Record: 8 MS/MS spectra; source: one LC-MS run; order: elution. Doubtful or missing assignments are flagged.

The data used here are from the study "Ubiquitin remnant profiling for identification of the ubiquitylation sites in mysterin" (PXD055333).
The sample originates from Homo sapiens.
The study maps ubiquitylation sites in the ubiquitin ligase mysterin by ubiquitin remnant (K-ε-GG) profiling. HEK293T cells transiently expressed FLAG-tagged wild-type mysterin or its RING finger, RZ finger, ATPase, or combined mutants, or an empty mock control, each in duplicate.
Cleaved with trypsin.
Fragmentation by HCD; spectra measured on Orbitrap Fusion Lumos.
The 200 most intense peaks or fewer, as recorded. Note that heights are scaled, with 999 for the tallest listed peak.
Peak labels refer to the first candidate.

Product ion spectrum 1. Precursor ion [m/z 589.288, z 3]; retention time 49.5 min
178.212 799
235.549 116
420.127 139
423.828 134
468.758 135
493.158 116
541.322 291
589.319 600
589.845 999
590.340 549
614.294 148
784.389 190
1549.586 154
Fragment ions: 614.294 -> y5; 784.389 -> y7 +GI
First choice: GSFGEVYK[GG]GIDNHTK
Confidence: 60%
Other possibilities: anything else (confidence 40%)

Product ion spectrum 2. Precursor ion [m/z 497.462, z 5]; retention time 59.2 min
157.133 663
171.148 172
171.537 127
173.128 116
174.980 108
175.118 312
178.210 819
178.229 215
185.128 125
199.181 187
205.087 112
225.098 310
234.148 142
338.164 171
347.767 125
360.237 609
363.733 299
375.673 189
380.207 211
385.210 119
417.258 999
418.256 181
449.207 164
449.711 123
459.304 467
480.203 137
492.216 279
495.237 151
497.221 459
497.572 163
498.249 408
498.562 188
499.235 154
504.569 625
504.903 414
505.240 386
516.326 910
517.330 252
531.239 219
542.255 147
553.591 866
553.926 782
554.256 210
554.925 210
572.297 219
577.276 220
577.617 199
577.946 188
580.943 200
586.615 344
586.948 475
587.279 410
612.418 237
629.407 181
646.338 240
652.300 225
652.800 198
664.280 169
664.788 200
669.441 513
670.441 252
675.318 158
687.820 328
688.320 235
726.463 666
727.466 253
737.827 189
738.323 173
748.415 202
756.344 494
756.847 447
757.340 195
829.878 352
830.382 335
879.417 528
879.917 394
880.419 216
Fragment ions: 175.118 -> y1 +R; 417.258 -> y2 +K[GG]; 516.326 -> y3 +V; 629.407 -> y4 +L; 726.463 -> y5 +P; 363.733 -> y5^2; 185.128 -> b2 +AI; 675.318 -> b6; 338.164 -> b6^2; 531.239 -> b10^2; 652.300 -> b12^2 +LE; 687.820 -> b13^2 +A; 756.344 -> b14^2 +H; 504.569 -> b14^3; 829.878 -> b15^2 +F; 553.591 -> b15^3; 879.417 -> b16^2 +V; 586.615 -> b16^3; 157.133 -> a2; 225.098 -> internal-SH; 504.903 -> b14^3 M+1; 505.240 -> b14^3 M+2; 517.330 -> y3 M+1; 553.926 -> b15^3 M+1; 554.256 -> b15^3 M+2; 586.948 -> b16^3 M+1; 587.279 -> b16^3 M+2; 652.800 -> b12^2 M+1; 688.320 -> b13^2 M+1; 727.466 -> y5 M+1; 756.847 -> b14^2 M+1; 830.382 -> b15^2 M+1; 879.917 -> b16^2 M+1; 880.419 -> b16^2 M+2
First choice: AISHEHSPSDLEAHFVPLVK[GG]R
Confidence: 99%
Residues whose order the peaks leave open: A1-I2, S3-H6, S7-D10, L11-E12

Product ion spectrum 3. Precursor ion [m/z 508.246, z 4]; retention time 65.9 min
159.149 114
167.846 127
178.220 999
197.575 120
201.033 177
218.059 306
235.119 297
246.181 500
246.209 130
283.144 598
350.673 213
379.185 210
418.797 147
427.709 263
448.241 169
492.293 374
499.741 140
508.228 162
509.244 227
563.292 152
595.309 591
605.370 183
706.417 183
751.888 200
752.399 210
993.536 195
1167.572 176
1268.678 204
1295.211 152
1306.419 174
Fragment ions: 246.181 -> y2 +VK; 448.241 -> y4 +SD; 595.309 -> y5 +F; 1268.678 -> y10; 751.888 -> y12^2 +PH; 218.059 -> b2 +GC[Carbamidomethyl]
First choice: GC[Carbamidomethyl]FYPHAFNVK[GG]FSDVK
Confidence: 90%
Residues whose order the peaks leave open: G1-C2, F3-Y4, P5-H6, A7-K11, S13-D14, V15-K16

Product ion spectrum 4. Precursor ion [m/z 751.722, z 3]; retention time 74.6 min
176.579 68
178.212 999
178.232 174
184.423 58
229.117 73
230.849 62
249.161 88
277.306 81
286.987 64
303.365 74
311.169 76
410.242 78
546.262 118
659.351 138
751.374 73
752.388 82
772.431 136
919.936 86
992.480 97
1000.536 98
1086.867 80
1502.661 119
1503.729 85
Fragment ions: 546.262 -> y4; 659.351 -> y5 +L; 772.431 -> y6 +L; 1000.536 -> y8 +EV; 249.161 -> a2
First choice: YLQSEK[GG]GYAVEVLLEQNR
Confidence: 60%
Other possibilities: anything else (confidence 40%)

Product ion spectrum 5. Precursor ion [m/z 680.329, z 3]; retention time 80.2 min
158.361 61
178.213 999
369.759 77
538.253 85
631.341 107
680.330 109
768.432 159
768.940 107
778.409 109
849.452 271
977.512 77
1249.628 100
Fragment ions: 631.341 -> y5; 778.409 -> y6 +F; 849.452 -> y7 +A; 680.330 -> parent^3
First choice: MGQFYYSAK[GG]AFDVLER
Confidence: 60%
Other possibilities: anything else (confidence 40%)

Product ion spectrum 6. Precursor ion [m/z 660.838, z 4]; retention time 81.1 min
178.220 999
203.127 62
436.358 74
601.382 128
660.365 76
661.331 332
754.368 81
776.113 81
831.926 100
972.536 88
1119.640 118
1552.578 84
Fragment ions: 601.382 -> y4; 972.536 -> y7 +EEL; 831.926 -> y13^2
First choice: KHPNEIC[Carbamidomethyl]VPMSVEFEELLK[GG]AR
Confidence: 60%
Other possibilities: anything else (confidence 40%)

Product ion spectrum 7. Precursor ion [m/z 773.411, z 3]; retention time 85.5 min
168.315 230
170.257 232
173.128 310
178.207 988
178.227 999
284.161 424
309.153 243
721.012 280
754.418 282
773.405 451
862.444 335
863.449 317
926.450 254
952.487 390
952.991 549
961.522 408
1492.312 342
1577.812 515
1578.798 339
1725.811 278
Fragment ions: 862.444 -> y6; 961.522 -> y7 +V; 1577.812 -> y12; 952.487 -> y15^2 +PTQ; 284.161 -> b3-18; 173.128 -> a2; 773.405 -> parent^3; 863.449 -> y6 M+1; 952.991 -> y15^2 M+1
First choice: TVTIPTQPYQDIVTALK[GG]C[Carbamidomethyl]R
Confidence: 60%
Other possibilities: anything else (confidence 40%)

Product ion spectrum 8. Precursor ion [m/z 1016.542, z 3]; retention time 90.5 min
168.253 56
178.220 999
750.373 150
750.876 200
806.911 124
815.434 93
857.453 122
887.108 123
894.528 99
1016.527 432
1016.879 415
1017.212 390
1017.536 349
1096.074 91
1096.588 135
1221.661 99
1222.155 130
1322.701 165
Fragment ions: 894.528 -> y8; 1322.701 -> y11 +QYH; 1096.074 -> y19^2; 857.453 -> b7; 750.373 -> b13^2; 806.911 -> b14^2 +L; 750.876 -> b13^2 M+1
First choice: AQFFLHLSPSHYALLQYHYGTLSLLK
Confidence: 60%
Other possibilities: anything else (confidence 40%)